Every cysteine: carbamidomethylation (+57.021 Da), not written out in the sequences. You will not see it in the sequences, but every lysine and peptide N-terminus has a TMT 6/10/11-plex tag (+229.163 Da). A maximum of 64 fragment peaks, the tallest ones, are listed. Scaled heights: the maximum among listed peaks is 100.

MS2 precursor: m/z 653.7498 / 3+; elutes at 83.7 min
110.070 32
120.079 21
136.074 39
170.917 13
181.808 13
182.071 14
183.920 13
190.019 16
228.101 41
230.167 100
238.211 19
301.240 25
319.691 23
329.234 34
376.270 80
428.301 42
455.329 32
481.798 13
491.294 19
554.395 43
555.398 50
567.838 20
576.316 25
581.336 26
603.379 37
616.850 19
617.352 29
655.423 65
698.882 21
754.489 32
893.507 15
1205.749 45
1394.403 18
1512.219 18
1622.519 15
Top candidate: VVINVPIFKDK
Confidence: 99%
PTMs: only the fixed ones | Chemical formula: C85[13C]12H162N17[15N]3O21 | Monoisotopic mass: 1958.2537 Da | Precursor mass error: -13.3 ppm | Share of listed intensity explained: 47% | Backbone bonds with an ion: 6 of 10 | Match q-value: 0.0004 | Protein: Glutamate--cysteine ligase catalytic subunit (Gclc, P97494) | Protein positions: 201-211 | Taxon: Mus musculus | Order taken from the database: I3-N4, P6-K9
Fragment annotation: 120.079 immonium F, 230.167 tag ion, 301.240 a1, 329.234 b1, 376.270 y1, 428.301 b2, 491.294 y2, 603.379 y6^2+, 655.423 b4, 754.489 b5, 1205.749 y6

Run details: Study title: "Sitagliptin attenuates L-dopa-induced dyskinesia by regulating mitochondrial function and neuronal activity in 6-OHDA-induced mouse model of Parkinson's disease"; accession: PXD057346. Organism: Mus musculus. Digest: trypsin. Run on Orbitrap Exploris 240, fragmented with HCD.